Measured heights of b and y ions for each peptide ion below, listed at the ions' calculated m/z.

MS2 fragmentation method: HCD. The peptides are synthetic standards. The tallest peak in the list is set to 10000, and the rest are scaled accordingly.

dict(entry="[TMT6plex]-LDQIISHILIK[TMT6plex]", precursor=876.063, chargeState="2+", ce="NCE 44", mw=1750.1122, peaks=[(1375.85, 200, "b10"), (1262.77, 600, "b9"), (1149.68, 900, "b8"), (1052.70, 700, "y7"), (1036.60, 2300, "b7"), (939.62, 1500, "y6"), (899.54, 3899, "b6"), (852.59, 1100, "y5"), (812.51, 3999, "b5"), (715.53, 2000, "y4"), (699.42, 6001, "b4"), (631.89, 200, "b9^2"), (602.44, 5298, "y3"), (586.34, 8701, "b3"), (575.35, 500, "b8^2"), (518.80, 1100, "b7^2"), (489.36, 4199, "y2"), (458.28, 10000, "b2"), (376.28, 7500, "y1"), (343.25, 2700, "b1")])

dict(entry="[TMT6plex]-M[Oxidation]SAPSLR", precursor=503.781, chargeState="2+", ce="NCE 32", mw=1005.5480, peaks=[(832.44, 200, "b6"), (719.36, 200, "b5"), (630.36, 400, "y6"), (543.32, 400, "y5"), (535.27, 300, "b3"), (472.29, 10000, "y4"), (175.12, 800, "y1")])

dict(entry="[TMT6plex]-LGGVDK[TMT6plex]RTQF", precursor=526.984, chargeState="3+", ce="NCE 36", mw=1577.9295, peaks=[(671.39, 1899, "b5"), (618.85, 400, "y9^2"), (556.37, 300, "b4"), (514.83, 500, "b6^2"), (457.30, 800, "b3"), (454.78, 10000, "y5^2"), (400.28, 200, "b2"), (343.25, 500, "b1"), (166.09, 300, "y1")])

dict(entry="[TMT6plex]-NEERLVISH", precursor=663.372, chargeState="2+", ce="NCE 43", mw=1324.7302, peaks=[(970.55, 600, "b6"), (871.48, 400, "b5"), (853.49, 900, "y7"), (758.40, 600, "b4"), (602.30, 1700, "b3"), (585.84, 300, "b8^2"), (485.78, 1300, "b6^2"), (473.26, 1899, "b2"), (436.25, 600, "b5^2"), (379.70, 2500, "b4^2"), (356.19, 500, "y3"), (344.21, 1000, "b1"), (243.11, 2400, "y2"), (156.08, 10000, "y1")])

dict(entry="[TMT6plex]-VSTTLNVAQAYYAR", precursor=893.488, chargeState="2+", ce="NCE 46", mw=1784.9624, peaks=[(1457.74, 300, "y13"), (1370.71, 200, "y12"), (1168.61, 500, "y10"), (1143.66, 300, "b9"), (1055.53, 600, "y9"), (1015.60, 900, "b8"), (944.56, 1400, "b7"), (941.48, 700, "y8"), (845.49, 9199, "b6"), (842.42, 900, "y7"), (771.38, 500, "y6"), (731.45, 5200, "b5"), (643.32, 1200, "y5"), (618.37, 7500, "b4"), (572.28, 1000, "y4"), (517.32, 3101, "b3"), (416.27, 3000, "b2"), (409.22, 1300, "y3"), (329.24, 6099, "b1"), (246.16, 1600, "y2"), (175.12, 10000, "y1")])

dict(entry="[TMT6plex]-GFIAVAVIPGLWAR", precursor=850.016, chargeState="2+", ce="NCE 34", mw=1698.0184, peaks=[(1265.77, 2500, "y12"), (1152.69, 5801, "y11"), (1081.65, 3501, "y10"), (1000.64, 7202, "b8"), (982.58, 7100, "y9"), (911.55, 3201, "y8"), (887.56, 8101, "b7"), (812.48, 3799, "y7"), (788.49, 7202, "b6"), (717.45, 7998, "b5"), (699.39, 8701, "y6"), (618.38, 10000, "b4"), (547.34, 8701, "b3"), (434.26, 9102, "b2"), (432.24, 1000, "y3"), (287.19, 3301, "b1"), (246.16, 700, "y2"), (175.12, 6099, "y1")])

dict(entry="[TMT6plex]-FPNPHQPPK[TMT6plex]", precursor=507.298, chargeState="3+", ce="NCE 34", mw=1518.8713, peaks=[(950.50, 400, "b6"), (822.45, 1200, "b5"), (698.44, 500, "y4"), (685.39, 500, "b4"), (588.33, 7998, "b3"), (570.38, 10000, "y3"), (524.28, 100, "b7^2"), (475.76, 5400, "b6^2"), (473.33, 4900, "y2"), (466.78, 200, "y6^2"), (411.73, 3201, "b5^2"), (377.24, 1200, "b1"), (376.28, 5200, "y1"), (285.69, 2200, "y3^2"), (237.17, 800, "y2^2")])

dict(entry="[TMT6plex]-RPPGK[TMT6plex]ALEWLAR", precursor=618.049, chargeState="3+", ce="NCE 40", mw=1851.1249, peaks=[(1466.87, 597, "y11"), (1369.82, 597, "y10"), (839.51, 4031, "b11^2"), (804.00, 1343, "b10^2"), (787.45, 746, "y6"), (747.45, 2686, "b9^2"), (733.94, 8359, "y11^2"), (685.41, 3730, "y10^2"), (674.36, 448, "y5"), (654.41, 5225, "b8^2"), (637.40, 597, "b4"), (636.88, 597, "y9^2"), (589.89, 746, "b7^2"), (545.32, 3284, "y4"), (533.35, 746, "b6^2"), (497.83, 597, "b5^2"), (386.27, 5522, "b1"), (359.24, 895, "y3"), (246.16, 746, "y2"), (175.12, 10000, "y1")])

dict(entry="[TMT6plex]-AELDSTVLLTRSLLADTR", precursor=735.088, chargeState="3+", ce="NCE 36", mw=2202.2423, peaks=[(1774.01, 100, "y16"), (1058.59, 300, "b8"), (1015.07, 200, "b17^2"), (964.55, 6499, "b16^2"), (952.03, 100, "y17^2"), (945.51, 400, "b7"), (907.04, 300, "b15^2"), (887.51, 100, "y16^2"), (871.52, 400, "b14^2"), (846.44, 400, "b6"), (814.97, 200, "b13^2"), (775.43, 300, "y7"), (773.45, 500, "y14^2"), (758.43, 100, "b12^2"), (745.39, 200, "b5"), (714.92, 200, "b11^2"), (658.36, 900, "b4"), (575.31, 100, "y5"), (543.33, 200, "b3"), (430.25, 500, "b2"), (301.21, 300, "b1"), (276.17, 10000, "y2"), (175.12, 600, "y1")])

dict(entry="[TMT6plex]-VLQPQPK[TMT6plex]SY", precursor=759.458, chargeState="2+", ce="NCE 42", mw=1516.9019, peaks=[(1189.68, 200, "y8"), (948.54, 2000, "y6"), (851.48, 400, "y5"), (795.49, 800, "b5"), (723.42, 10000, "y4"), (667.43, 300, "b4"), (626.37, 1200, "y3"), (625.41, 200, "b7^2"), (570.38, 5000, "b3"), (442.32, 6401, "b2"), (329.24, 9302, "b1")])